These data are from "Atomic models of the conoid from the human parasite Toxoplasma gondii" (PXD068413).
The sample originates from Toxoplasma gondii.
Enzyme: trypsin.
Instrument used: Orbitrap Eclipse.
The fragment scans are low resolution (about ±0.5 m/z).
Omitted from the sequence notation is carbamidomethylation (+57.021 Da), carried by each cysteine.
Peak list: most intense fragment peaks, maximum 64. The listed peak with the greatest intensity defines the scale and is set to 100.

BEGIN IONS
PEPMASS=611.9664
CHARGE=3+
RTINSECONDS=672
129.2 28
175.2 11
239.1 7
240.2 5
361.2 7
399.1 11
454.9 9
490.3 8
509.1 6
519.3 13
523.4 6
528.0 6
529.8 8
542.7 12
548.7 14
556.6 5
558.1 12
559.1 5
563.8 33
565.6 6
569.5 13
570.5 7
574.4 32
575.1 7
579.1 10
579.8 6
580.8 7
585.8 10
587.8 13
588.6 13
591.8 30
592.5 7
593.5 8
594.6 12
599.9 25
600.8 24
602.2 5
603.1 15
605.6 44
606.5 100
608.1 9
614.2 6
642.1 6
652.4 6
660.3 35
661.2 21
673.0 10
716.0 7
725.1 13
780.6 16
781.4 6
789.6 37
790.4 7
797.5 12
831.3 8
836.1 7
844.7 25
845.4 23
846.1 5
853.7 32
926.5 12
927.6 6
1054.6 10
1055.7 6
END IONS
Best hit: KQEEHKQEHGIEGER
Confidence in the match: firm
Mods: none
Calculated mass: 1832.8765 Da
Precursor error: +0.5 ppm
Intensity explained: 41%
Bonds covered: 12 of 14
Fragment annotation:
129.2: b2^2
175.2: y1
361.2: y3
399.1: y7^2
454.9: b7^2 or y8-H2O^2
490.3: y4
528.0: y9^2
569.5: y14^3
587.8: b9^2
591.8: y10^2
603.1: y5
652.4: b5
660.3: y6
673.0: b11^2
716.0: y12-H2O^2
725.1: y12^2
780.6: b6 or y13-H2O^2
789.6: y13^2
797.5: y7
844.7: y14-H2O^2
853.7: y14^2
926.5: y8
927.6: y8 isotope
1054.6: y9
1055.7: y9 isotope